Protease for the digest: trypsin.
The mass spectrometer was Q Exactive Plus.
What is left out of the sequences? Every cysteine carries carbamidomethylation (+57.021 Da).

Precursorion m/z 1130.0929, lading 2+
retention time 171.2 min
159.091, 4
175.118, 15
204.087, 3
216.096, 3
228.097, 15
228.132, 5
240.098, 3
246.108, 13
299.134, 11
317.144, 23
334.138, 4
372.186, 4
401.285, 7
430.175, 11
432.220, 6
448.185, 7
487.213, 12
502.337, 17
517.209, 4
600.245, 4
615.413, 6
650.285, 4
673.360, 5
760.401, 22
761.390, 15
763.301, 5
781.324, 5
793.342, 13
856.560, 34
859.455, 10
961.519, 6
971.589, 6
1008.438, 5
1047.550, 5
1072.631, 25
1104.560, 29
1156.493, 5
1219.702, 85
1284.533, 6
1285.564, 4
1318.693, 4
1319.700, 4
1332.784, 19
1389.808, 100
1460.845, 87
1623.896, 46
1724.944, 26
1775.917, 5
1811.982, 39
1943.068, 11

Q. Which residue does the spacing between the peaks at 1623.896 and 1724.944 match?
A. The spacing of 101.048 matches threonine (T), whose residue mass is 101.048.

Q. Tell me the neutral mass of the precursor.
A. Taking the proton mass 1.00728 off the m/z and then multiplying by 2 gives 2258.171 Da.

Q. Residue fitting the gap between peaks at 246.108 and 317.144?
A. The residue mass of alanine (A) is 71.037, which matches the gap of 71.036.

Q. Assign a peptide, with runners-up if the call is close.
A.
  SSAAMSTYAGIFTDQLLTLLR, confident

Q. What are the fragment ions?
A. 175.118 -> y1; 228.097 -> b3-18; 246.108 -> b3; 299.134 -> b4-18; 317.144 -> b4; 401.285 -> y3; 430.175 -> b5-18; 448.185 -> b5; 502.337 -> y4; 517.209 -> b6-18; 615.413 -> y5; 781.324 -> b8-18; 856.560 -> y7; 971.589 -> y8; 1072.631 -> y9; 1219.702 -> y10; 1332.784 -> y11; 1389.808 -> y12; 1460.845 -> y13; 1623.896 -> y14; 1724.944 -> y15; 1811.982 -> y16
Likely co-fragmented peptide: DSGRDYVSQFESSSLGQQLNLNLLENWDTLGSTVSQLQER (4+, m/z 1129.30): 432.220 -> y3; 673.360 -> y5; 793.342 -> b7; 859.455 -> y7; 1008.438 -> b9; 1104.560 -> y10; 1318.693 -> y12